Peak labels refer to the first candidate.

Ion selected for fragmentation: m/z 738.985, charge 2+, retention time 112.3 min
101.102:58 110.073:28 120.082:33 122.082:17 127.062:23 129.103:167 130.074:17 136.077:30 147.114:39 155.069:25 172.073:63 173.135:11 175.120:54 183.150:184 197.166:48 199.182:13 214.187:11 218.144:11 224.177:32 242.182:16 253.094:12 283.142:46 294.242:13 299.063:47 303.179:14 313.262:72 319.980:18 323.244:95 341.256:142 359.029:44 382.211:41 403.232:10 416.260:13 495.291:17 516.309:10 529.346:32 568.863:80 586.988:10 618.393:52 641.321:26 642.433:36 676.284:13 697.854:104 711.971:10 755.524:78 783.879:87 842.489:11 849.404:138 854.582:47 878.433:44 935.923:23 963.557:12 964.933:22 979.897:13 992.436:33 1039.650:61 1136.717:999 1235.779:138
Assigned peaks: 175.12 [y1 +R], 303.18 [y3 +AG], 416.26 [y4 +L], 529.35 [y5 +L], 642.43 [y6 +I], 755.52 [y7 +L], 854.58 [y8 +V], 1039.65 [y10 +GQ], 1136.72 [y11 +P], 568.86 [y11(2+)], 1235.78 [y12 +V], 618.39 [y12(2+)], 242.18 [b2 +KI], 341.26 [b3 +V], 224.18 [b2-18], 323.24 [b3-18], 313.26 [a3], 283.14 [int. PGQ], 382.21 [int. VPGQ], 495.29 [int. PGQVL]
Potential peptides:
1) KIVPGQVLILLAGR | almost certain
Modified residues: none
Formula: C69H125N19O16
Share of listed intensity explained: 58%
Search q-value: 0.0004
Source protein: 60S ribosomal protein L6 (GSPATT00009655001, A0CRC3)
Position in protein: 37-50
Stretches of unproven order: K1-I2, G5-Q6, A12-G13

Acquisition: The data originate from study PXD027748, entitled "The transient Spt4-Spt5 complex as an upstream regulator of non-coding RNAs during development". The biological source of the sample is Paramecium tetraurelia. The sample: material: whole-cell extract; time: beginning of sexual cycle (meiosis); medium: WGP medium, then starved; extract: anti-FLAG immunoprecipitate. The enzyme used for digestion was trypsin. Mass spectrometer used: Q Exactive.